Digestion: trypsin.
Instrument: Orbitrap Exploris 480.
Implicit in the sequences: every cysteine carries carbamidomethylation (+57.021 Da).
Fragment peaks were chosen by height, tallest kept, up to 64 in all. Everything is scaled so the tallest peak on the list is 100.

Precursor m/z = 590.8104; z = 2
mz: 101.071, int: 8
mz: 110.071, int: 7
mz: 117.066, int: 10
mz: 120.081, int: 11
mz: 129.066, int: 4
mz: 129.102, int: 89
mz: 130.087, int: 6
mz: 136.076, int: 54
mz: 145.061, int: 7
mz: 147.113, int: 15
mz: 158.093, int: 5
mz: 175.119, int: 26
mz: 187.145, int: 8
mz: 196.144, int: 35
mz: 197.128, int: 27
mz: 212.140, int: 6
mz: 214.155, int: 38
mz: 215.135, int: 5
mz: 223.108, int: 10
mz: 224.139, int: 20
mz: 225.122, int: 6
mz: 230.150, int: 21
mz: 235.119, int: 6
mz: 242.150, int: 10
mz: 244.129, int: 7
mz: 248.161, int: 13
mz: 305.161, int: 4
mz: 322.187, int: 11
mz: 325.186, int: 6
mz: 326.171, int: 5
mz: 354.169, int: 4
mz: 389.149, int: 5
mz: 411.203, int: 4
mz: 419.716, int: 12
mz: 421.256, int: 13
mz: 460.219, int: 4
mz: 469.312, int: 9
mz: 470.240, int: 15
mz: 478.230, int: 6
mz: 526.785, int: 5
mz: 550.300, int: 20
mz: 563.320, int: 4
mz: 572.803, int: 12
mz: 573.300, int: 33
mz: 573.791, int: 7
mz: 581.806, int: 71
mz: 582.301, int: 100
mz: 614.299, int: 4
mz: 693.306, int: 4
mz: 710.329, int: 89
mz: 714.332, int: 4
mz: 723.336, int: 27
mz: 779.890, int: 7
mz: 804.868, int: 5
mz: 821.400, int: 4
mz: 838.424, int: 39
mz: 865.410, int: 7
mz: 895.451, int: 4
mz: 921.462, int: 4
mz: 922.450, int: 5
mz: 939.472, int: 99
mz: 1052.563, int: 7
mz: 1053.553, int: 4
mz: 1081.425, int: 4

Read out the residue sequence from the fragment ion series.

The neutral mass of the precursor (m/z 590.8104, 2+) is 1179.606 Da.

Here is the y series, read from the C-terminus and starting from water plus a proton (19.018):
y1 175.119: +156.101 = R
y2 322.187: +147.068 = F
y3 421.256: +99.069 = V
y4 550.300: +129.044 = E
y5 710.329: +160.029 = C(+57.02)
y6 838.424: +128.095 = K
y7 939.472: +101.048 = T
y8 1052.563: +113.091 = L/I
Subtract the last y ion from the whole peptide (MH+): 128.05 = Q

It matches QLTKCEVFR, which is 1179.607 Da by calculation. The masses do not tell L from I, so that choice is not read from the ladders.

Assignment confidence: 99%
Fragment matches: a1 (101.07) | F immonium (120.08) | y1-NH3 (158.09) | y1 (175.12) | internal-TK-H2O (212.14) | a2 (214.16) | b2-H2O (224.14) | b2-NH3 (225.12) | internal-TK (230.15) | b2 (242.15) | y2-NH3 (305.16) | y2 (322.19) | b3-H2O (325.19) | b3-NH3 (326.17) | internal-CEV (389.15) | y6-NH3^2 (411.20) | y6^2 (419.72) | y3 (421.26) | y7^2 (470.24) | y8^2 (526.79) | y4 (550.30) | parent-H2O^2 (581.81) | parent-NH3^2 (582.30) | b5-NH3 (614.30) | y5-NH3 (693.31) | y5 (710.33) | y6-NH3 (821.40) | y6 (838.42) | y7-H2O (921.46) | y7-NH3 (922.45) | y7 (939.47) | y8 (1052.56)